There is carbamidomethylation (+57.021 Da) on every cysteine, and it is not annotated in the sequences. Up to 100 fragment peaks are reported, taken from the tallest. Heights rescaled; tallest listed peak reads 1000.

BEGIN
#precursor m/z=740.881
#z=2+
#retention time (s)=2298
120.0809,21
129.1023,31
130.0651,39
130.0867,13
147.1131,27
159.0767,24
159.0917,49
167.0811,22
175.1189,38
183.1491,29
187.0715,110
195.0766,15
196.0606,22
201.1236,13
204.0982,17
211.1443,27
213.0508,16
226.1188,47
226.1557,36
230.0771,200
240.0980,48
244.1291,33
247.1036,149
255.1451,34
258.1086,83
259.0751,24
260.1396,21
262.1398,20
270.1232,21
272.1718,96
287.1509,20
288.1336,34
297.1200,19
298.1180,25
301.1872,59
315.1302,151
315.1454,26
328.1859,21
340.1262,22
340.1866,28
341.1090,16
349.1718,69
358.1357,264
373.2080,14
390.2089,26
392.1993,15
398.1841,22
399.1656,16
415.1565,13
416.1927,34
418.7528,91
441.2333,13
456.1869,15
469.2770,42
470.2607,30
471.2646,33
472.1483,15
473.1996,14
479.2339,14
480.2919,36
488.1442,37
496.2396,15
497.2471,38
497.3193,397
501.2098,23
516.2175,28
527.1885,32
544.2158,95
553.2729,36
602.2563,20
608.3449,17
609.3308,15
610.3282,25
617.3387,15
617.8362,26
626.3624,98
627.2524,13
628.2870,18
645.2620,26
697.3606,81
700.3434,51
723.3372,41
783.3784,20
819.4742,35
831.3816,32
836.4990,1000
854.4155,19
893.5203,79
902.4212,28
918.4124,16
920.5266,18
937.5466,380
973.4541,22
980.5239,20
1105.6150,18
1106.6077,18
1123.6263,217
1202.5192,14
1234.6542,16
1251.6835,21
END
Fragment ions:
mz,ion
175.1189,y1 +R
272.1718,y2 +P
497.3193,y4 +PK
626.3624,y5 +E
836.4990,y7 +PI
418.7528,y7 2+
937.5466,y8 +T
469.2770,y8 2+
1123.6263,y9 +W
1251.6835,y10 +Q
230.0771,b2 +(carb)-GE
358.1357,b3 +Q
544.2158,b4 +W
645.2620,b5 +T
255.1451,y2-NH3
480.2919,y4-NH3
609.3308,y5-NH3
819.4742,y7-NH3
920.5266,y8-NH3
1105.6150,y9-H2O
1106.6077,y9-NH3
1234.6542,y10-NH3
617.3387,y10-H2O 2+
617.8362,y10-NH3 2+
340.1262,b3-H2O
341.1090,b3-NH3
527.1885,b4-NH3
627.2524,b5-H2O
516.2175,a4
183.1491,int PI-CO
211.1443,int PI
226.1557,int PK
240.0980,int EQ-H2O
258.1086,int EQ
260.1396,int WT-CO
270.1232,int WT-H2O
287.1509,int QW-CO
288.1336,int WT
315.1454,int QW
340.1866,int PIE
398.1841,int QWT-H2O
416.1927,int QWT
441.2333,int TPIE
159.0917,imm W
Candidate sequences:
1) (carb)-GEQWTPIEPKPR [99%]
Modifications: carbamylation on the N-terminus | Molecular formula: C66H101N19O20 | Explained intensity: 67% | Backbone bonds with an ion: 8 of 11 | Source protein: Cytochrome b-245 light chain (CYBA, P13498) | Residues: 128-139 | Order not shown by the fragments: G1-E2, P6-I7, P9-K10

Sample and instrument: The sample analysed here came from Homo sapiens. The sample: clinical group: histologically normal; time: adult; material: monocytes; extract: basic reversed-phase peptide fractionation; method: basic reversed-phase fractionation, LTQ Orbitrap Elite; fraction: 18. Proteins were proteolysed with trypsin. MS/MS fragmentation: HCD.